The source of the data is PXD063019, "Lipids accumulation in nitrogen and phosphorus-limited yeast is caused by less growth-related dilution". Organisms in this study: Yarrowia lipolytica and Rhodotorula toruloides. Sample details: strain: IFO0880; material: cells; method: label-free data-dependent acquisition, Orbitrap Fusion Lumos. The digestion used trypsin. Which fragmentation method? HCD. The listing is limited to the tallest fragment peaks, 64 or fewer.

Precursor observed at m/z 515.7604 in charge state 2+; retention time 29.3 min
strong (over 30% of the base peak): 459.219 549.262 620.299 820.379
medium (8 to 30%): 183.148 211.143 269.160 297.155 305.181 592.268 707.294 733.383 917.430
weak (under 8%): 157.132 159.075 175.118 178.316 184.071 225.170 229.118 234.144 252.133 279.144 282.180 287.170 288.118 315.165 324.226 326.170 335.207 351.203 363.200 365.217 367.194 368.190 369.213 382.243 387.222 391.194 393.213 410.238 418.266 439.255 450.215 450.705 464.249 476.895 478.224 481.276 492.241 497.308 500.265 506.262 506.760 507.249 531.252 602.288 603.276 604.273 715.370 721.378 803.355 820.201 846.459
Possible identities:
1) LPLN[Deamidated]NSSER, 99%
Molecular formula: C42H71N13O17; Calculated monoisotopic mass: 1029.5091 Da; Matched intensity: 49%; Cleavages seen: 7 of 8; Order not shown by the fragments: S7-E8
Labelled peaks: 175.118: y1; 183.148: a2; 211.143: b2; 229.118: internal LN[Deamidated]; 324.226: b3; 326.170: internal PLN[Deamidated]; 391.194: y3; 439.255: b4; 450.215: y8-H2O++; 450.705: y8-NH3++; 459.219: y8++; 478.224: y4; 506.760: parent-H2O++; 507.249: parent-NH3++; 592.268: y5; 707.294: y6; 803.355: y7-NH3; 820.379: y7; 917.430: y8